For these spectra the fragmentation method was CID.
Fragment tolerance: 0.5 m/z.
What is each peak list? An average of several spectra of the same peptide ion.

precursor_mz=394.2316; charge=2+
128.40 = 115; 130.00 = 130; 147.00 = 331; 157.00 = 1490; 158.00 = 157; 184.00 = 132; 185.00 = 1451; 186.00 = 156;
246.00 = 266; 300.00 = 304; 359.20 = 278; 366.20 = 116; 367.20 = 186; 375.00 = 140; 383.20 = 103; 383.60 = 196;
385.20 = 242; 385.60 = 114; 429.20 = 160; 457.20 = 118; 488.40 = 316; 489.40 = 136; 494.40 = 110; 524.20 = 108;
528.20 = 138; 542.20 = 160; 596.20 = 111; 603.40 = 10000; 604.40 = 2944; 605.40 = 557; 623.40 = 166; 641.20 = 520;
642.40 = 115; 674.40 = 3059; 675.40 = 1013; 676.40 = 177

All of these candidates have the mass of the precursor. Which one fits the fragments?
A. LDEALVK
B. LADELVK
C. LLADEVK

LADELVK, listed as B.

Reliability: 0.99
Matched peaks: 147.00 [y1], 157.00 [a2], 185.00 [b2], 246.00 [y2], 300.00 [b3], 359.20 [y3], 385.20 [p-H2O++], 488.40 [y4], 489.40 [y4 M+1], 603.40 [y5], 604.40 [y5 M+1], 641.20 [b6], 674.40 [y6], 675.40 [y6 M+1]